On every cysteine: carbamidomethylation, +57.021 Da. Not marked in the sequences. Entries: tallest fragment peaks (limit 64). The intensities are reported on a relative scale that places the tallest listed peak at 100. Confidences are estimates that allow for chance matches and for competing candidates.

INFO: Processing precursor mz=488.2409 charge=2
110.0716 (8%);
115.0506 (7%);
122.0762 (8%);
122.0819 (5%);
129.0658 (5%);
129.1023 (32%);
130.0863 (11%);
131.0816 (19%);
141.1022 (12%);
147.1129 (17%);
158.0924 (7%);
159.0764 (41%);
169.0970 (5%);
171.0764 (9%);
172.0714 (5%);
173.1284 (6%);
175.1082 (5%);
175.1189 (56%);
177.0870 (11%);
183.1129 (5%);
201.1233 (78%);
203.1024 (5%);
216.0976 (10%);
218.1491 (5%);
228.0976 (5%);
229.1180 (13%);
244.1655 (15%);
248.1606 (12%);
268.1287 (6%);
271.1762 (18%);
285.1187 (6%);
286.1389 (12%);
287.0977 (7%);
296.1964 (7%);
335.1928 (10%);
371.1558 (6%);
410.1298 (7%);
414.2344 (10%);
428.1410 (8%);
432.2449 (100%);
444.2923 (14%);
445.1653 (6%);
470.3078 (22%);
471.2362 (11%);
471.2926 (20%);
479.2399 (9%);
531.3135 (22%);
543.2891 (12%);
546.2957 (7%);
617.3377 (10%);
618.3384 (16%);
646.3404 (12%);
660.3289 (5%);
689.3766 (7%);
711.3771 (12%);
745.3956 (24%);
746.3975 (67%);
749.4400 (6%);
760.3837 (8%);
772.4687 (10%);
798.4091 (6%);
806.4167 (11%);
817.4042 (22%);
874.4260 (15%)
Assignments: 432.24: y4; 159.08: b2; 129.10: y1-H2O; 817.40: y8; 531.31: y5; 131.08: a2; 147.11: y1; 874.43: y9; 646.34: y6; 248.16: y2; 286.14: int. PST; 130.09: y1-NH3; 216.10: b3; 335.19: y3; 414.23: y4-H2O; 479.24: precursor-H2O++; 760.38: y7; 428.14: b5-NH3; 287.10: int. GND; 445.17: b5; 268.13: int. PST-H2O
Assignment: TGGNDVPSTK, 99%
Mods: none
Calculated mass: 974.4669 Da
Precursor error: +0.4 ppm
Explained intensity: 40%
Cleavages seen: 9 of 9
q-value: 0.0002
Taxon: Phaffia rhodozyma
Measured neutral mass: 974.467 Da

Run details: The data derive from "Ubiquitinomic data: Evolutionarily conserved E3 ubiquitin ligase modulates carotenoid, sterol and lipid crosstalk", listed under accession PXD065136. Sample organism: Phaffia rhodozyma. The study asks how the E3 ubiquitin ligase PTR1 regulates carotenoid, sterol and lipid metabolism in the astaxanthin-producing yeast Xanthophyllomyces dendrorhous. Ubiquitinated peptides from wild-type strain CBS 6938 cells were compared with those from a PTR1-disrupted mutant. Recorded for this sample: strain: CBS 6938; material: cells; time: 12 h culture; extract: K-ε-GG ubiquitin remnant peptide enrichment. Protease: trypsin. Mass spectrometer Q Exactive HF-X, fragmentation HCD.